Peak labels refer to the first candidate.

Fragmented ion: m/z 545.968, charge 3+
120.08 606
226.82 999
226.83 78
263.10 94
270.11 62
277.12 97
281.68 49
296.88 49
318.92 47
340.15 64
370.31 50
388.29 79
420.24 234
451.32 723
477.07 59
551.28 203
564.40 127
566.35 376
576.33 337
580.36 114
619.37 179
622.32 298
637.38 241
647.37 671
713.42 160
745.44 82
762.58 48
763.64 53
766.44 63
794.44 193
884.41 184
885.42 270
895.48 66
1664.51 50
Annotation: 451.32: y(1), 647.37: b(4), 120.08: F immonium, 566.35: y(2), 576.33: b(3), 420.24: b(1), 794.44: b(5), 619.37: a(4), 713.42: y(3), 277.12: int FE, 263.10: int FD, 766.44: a(5)
Match: [TMTpro]-DVGAFEFDK[TMTpro] (prob. 99%)
Molecular formula: C63[13C]14H116N12[15N]4O22
Calculated monoisotopic mass: 1634.8801 Da
Intensity explained: 53%
Bond coverage: 7 of 8
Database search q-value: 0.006

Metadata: Digestion protease: trypsin. Instrument of acquisition: Orbitrap Fusion Lumos.